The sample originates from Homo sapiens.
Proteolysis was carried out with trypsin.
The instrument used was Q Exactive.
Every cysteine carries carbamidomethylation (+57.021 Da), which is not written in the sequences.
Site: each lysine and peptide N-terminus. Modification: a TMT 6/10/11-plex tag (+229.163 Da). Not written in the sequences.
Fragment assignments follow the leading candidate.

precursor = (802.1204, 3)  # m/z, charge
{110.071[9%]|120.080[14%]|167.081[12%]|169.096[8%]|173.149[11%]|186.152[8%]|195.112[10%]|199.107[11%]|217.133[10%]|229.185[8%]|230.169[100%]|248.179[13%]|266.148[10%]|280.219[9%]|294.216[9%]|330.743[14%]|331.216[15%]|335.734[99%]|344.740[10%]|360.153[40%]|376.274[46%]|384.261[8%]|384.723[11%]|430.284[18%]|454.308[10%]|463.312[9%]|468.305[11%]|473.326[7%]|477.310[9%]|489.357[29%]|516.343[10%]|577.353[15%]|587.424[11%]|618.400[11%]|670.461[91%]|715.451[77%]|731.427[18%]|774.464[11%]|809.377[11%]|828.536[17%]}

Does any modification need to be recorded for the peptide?
Yes. Reportable: phosphorylation on T2.

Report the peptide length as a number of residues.
Its length is 15 residues.

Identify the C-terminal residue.
That is lysine (K).

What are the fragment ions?
230.17: intact tag, 335.73: b2-H3PO4²⁺, 670.46: b2-H3PO4, 715.45: y4, 376.27: y1, 360.15: internal PFD, 489.36: y2, 828.54: y5, 120.08: immonium F, 384.72: b2²⁺, 587.42: b1, 468.31: b5-H3PO4²⁺, 618.40: y3, 195.11: internal PP, 266.15: internal PPA, 294.22: b1²⁺, 169.10: internal PA, 384.26: b3-H3PO4²⁺

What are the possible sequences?
KT(+79.97)PPAPSPFDLPELK
Match confidence: 99%

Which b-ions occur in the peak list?
b1 and b2.

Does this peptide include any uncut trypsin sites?
The number of missed sites is 1: after K1.